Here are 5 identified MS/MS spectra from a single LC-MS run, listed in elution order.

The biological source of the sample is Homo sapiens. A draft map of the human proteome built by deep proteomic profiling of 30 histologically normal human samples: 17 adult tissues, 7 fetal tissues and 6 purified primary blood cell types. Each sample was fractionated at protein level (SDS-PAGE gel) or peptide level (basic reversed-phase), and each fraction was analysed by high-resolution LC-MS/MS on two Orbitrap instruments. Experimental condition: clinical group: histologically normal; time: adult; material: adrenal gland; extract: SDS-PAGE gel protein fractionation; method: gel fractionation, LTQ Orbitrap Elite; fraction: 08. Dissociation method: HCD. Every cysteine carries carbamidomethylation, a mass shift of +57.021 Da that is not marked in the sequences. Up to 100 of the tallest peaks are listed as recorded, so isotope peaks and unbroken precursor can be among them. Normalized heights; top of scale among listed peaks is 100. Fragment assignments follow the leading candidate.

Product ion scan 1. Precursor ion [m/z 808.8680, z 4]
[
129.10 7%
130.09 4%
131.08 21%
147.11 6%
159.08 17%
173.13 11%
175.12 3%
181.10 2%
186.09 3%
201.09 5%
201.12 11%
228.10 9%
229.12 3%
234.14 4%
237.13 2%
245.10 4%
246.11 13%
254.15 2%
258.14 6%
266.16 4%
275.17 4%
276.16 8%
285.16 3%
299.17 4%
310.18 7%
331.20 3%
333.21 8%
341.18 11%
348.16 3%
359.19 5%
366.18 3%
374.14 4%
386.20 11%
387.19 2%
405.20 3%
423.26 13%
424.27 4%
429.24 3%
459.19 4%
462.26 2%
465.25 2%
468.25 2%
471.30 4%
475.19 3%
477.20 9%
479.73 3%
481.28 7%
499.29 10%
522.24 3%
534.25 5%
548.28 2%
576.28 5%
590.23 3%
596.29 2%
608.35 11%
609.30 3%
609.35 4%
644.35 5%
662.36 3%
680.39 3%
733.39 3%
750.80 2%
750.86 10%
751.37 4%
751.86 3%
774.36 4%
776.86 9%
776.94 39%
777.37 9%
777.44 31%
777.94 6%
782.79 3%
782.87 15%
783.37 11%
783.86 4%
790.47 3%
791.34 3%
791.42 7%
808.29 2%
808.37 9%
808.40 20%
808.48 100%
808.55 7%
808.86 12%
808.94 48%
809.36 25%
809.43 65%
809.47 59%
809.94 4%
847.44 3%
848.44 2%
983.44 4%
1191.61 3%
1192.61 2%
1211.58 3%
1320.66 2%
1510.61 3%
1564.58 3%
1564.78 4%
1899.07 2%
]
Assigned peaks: 129.10 y1-H2O | 130.09 y1-NH3 | 131.08 a2 | 147.11 y1 | 159.08 b2 | 228.10 b3-H2O | 246.11 b3 | 258.14 y2-H2O | 276.16 y2 | 331.20 a4 | 341.18 b4-H2O | 359.19 b4 | 366.18 int EVH | 374.14 int EPM(ox) | 387.19 y3-H2O | 405.20 y3 | 429.24 int SLVE | 465.25 int VEVH | 475.19 int PM(ox)ET | 479.73 y8-NH3++ | 522.24 y13+++ | 534.25 y4 | 596.29 y10++ | 733.39 y6
ID: SASLVEVHKSEENEEPM(ox)ETDQNAKEEEK 90%
Explained intensity: 16%
Taxon: Homo sapiens

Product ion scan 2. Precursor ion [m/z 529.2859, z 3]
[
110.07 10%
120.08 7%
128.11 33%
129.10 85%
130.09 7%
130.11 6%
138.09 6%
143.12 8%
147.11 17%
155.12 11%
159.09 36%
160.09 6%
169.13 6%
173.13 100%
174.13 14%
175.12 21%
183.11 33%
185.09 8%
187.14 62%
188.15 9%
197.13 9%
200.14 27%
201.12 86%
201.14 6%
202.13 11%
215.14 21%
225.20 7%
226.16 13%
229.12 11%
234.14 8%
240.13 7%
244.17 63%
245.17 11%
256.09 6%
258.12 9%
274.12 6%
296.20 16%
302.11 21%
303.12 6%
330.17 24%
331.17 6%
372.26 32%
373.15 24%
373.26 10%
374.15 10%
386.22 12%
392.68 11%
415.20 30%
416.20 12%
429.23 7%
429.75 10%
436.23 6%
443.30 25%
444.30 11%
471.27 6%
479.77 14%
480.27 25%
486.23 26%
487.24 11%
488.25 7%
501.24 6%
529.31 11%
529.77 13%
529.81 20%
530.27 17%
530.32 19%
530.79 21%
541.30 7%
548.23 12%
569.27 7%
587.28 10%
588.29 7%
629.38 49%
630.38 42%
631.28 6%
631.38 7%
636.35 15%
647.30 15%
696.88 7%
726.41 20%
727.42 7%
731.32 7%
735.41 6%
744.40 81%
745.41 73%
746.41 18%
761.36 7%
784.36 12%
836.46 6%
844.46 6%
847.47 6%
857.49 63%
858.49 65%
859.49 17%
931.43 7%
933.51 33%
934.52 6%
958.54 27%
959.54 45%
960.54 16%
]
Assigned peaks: 129.10 y1-H2O | 130.09 y1-NH3 | 130.11 y1-H2O 13C | 147.11 y1 | 159.09 Imm-W | 160.09 Imm-W 13C | 201.12 a2 | 202.13 a2 13C | 226.16 y2-H2O | 229.12 b2 | 244.17 y2 | 245.17 y2 13C | 330.17 int TLD | 331.17 int TLD 13C | 372.26 y3 | 373.15 int DWA | 373.26 y3 13C | 374.15 int DWA 13C | 386.22 int WAK | 415.20 int LDW | 416.20 int LDW 13C | 429.23 int VTLD | 443.30 y4 | 444.30 y4 13C | 479.77 y8++ | 486.23 int LDWA | 487.24 int LDWA 13C | 501.24 int DWAK | 629.38 y5 | 630.38 y5 13C | 631.38 y5 13C2 | 744.40 y6 | 745.41 y6 13C | 746.41 y6 13C2 | 857.49 y7 | 858.49 y7 13C | 859.49 y7 13C2 | 958.54 y8
ID: IDGN(deam)KVTLDWAKPK 85% or IDGNKVTLDWAKPK picked at isotope +1 5%
The 1 Da shift has two readings: isotope or deamidation.
Explained intensity: 54%
Taxon: Homo sapiens

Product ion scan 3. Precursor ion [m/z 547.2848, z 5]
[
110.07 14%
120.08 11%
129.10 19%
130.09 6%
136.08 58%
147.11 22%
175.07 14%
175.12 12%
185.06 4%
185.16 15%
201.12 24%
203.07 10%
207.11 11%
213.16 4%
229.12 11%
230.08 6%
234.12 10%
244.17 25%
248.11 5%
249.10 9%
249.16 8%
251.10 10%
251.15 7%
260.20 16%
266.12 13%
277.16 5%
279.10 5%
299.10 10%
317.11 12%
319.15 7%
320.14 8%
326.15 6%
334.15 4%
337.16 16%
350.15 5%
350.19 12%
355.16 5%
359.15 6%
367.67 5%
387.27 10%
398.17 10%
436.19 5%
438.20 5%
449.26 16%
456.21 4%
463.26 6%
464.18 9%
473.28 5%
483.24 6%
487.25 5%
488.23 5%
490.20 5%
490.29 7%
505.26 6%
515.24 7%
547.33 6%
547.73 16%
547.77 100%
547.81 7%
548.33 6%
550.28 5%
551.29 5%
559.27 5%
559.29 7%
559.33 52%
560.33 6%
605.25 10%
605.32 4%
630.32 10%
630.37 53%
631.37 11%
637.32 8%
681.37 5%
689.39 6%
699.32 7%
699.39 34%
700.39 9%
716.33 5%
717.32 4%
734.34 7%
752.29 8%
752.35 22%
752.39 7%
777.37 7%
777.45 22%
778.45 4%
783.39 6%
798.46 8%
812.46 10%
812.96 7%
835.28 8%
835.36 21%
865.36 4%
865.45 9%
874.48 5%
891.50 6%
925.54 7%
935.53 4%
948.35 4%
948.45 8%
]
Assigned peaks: 110.07 Imm-H | 129.10 y1-H2O | 130.09 y1-NH3 | 136.08 Imm-Y | 147.11 y1 | 244.17 y2 | 248.11 b2-H2O | 249.10 b2-NH3 | 266.12 b2 | 319.15 b3-H2O | 320.14 b3-NH3 | 326.15 int TSH | 337.16 b3 | 350.19 y7++ | 359.15 b7-NH3++ | 367.67 b7++ | 398.17 int PAND | 456.21 int PEGAT | 473.28 y5 | 487.25 b5-H2O | 488.23 b5-NH3 | 505.26 b5
ID: QHAPANDYLVTSHIHLHVPEGATPK 90%
Explained intensity: 24%
Taxon: Homo sapiens

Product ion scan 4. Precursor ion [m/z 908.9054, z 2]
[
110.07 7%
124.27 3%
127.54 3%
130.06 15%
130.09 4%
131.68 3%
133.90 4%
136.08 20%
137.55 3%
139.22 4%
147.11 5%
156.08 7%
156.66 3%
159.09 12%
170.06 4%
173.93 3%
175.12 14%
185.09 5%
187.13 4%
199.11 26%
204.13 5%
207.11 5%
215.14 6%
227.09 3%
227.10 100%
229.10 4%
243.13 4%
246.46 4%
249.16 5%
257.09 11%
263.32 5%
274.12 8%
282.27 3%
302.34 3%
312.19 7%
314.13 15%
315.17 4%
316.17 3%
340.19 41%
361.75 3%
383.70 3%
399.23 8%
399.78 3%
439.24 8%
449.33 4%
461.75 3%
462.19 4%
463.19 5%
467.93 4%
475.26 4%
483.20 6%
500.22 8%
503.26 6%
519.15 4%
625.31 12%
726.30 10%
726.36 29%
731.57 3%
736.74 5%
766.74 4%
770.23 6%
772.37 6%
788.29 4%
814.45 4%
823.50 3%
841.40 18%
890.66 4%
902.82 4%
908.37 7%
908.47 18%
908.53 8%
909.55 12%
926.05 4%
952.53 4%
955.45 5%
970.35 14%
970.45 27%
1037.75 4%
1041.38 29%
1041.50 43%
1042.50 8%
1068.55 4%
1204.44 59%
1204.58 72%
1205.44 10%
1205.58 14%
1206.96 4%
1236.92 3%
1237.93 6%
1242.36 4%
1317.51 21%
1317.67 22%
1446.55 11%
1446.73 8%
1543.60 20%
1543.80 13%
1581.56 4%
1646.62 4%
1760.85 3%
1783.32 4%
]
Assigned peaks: 136.08 Imm-Y | 159.09 Imm-W | 175.12 y1 | 274.12 b2 | 439.24 y3 | 500.22 b4 | 625.31 y5 | 726.36 y6 | 772.37 y13++
ID: WSPEIYAEDTGEYTR 90%
Explained intensity: 11%
Taxon: Homo sapiens

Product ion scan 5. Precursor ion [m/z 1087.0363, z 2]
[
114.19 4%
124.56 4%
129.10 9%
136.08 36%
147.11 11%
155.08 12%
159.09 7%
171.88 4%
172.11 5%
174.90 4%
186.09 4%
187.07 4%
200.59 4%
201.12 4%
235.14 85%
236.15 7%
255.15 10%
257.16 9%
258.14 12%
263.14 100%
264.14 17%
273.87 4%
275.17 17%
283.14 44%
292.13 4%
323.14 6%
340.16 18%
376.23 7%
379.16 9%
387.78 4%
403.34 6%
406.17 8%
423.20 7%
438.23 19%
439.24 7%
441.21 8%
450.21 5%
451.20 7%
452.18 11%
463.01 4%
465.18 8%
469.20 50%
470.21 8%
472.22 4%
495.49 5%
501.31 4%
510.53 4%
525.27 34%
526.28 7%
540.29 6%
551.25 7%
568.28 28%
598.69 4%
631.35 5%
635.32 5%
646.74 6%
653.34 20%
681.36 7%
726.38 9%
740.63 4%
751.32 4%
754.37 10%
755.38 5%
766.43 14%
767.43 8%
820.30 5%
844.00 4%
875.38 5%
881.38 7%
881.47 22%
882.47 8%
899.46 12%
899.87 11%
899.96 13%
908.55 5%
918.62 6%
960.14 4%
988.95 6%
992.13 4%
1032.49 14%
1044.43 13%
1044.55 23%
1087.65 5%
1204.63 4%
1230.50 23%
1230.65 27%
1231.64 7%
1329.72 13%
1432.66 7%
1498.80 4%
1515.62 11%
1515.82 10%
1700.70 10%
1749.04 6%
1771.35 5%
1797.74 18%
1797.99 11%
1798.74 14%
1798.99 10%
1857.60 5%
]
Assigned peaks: 129.10 y1-H2O | 136.08 Imm-Y | 147.11 y1 | 159.09 Imm-W | 235.14 a2 | 236.15 a2 13C | 257.16 y2-H2O | 258.14 y2-NH3 | 263.14 b2 | 264.14 b2 13C | 275.17 y2 | 283.14 int PGQ | 340.16 int PGQG | 376.23 b3 | 379.16 int QSY | 438.23 y3 | 439.24 y3 13C | 469.20 int PGQGE | 525.27 y4 | 526.28 y4 13C
ID: VYLPGQGEVWYDIQSYQK 90%
Explained intensity: 43%
Taxon: Homo sapiens